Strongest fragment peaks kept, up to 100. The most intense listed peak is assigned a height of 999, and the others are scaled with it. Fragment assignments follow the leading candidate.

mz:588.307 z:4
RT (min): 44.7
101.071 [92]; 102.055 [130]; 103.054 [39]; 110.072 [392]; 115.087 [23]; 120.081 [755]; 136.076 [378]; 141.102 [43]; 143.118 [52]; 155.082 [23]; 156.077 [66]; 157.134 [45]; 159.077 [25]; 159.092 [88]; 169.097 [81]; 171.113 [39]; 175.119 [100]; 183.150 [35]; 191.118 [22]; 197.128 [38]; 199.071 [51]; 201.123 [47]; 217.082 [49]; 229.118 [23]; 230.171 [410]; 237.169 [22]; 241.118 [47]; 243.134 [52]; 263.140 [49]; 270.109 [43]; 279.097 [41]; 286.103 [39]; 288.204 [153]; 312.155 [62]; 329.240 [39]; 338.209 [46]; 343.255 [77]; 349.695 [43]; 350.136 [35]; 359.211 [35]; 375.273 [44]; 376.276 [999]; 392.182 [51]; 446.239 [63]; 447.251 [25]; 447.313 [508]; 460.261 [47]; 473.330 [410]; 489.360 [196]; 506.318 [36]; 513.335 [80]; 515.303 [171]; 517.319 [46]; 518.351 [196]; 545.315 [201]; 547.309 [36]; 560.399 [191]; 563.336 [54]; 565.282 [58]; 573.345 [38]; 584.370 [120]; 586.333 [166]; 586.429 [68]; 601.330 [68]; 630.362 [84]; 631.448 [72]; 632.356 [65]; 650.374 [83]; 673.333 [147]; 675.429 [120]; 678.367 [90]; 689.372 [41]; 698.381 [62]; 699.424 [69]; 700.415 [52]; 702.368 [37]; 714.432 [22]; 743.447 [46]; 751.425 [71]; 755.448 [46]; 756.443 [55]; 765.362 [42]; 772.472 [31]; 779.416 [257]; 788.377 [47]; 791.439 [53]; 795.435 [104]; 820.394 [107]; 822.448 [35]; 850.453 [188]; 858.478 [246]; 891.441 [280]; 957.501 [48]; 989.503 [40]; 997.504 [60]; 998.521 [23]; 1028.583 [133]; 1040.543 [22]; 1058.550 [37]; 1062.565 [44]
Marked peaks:
- y1 +K[TMT6plex], 376.276
- y2 +A, 447.313
- y3 +A, 518.351
- y7^2, 460.261
- b1 +[TMT6plex]-L, 343.255
- b2 +Y, 506.318
- b3 +G, 563.336
- b4 +S, 650.374
- b5 +E, 779.416
- b6 +A, 850.453
- b4-H2O, 632.356
- a5, 751.425
- Imm-Q, 101.071
- Imm-E, 102.055
- Imm-F, 120.081
- Imm-Y, 136.076
- cleaved tag, 230.171
Plausible peptides: {"[TMT6plex]-LYGSEAFATDFQDSAAAK[TMT6plex]": "firm, 99%"}
Mods: a TMT 6/10/11-plex tag on the N-terminus and a TMT 6/10/11-plex tag on K18
Formula: C100[13C]8H162N22[15N]2O34
Calculated mass: 2349.1894 Da
Share of listed intensity explained: 41%
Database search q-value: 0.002
From protein: Alpha-1-antichymotrypsin (SERPINA3, P01011)
Residues: 160-177
Organism: Homo sapiens

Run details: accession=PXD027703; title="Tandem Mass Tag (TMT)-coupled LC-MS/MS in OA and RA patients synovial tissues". Species sampled: Homo sapiens. Experimental condition: run type: fraction series; material: synovial tissue; mixed groups: rheumatoid arthritis pools and osteoarthritis pools; extract: high pH reversed-phase peptide fraction. Enzymatic digestion was performed using trypsin. The instrument in this experiment was Q Exactive; ions were fragmented by HCD.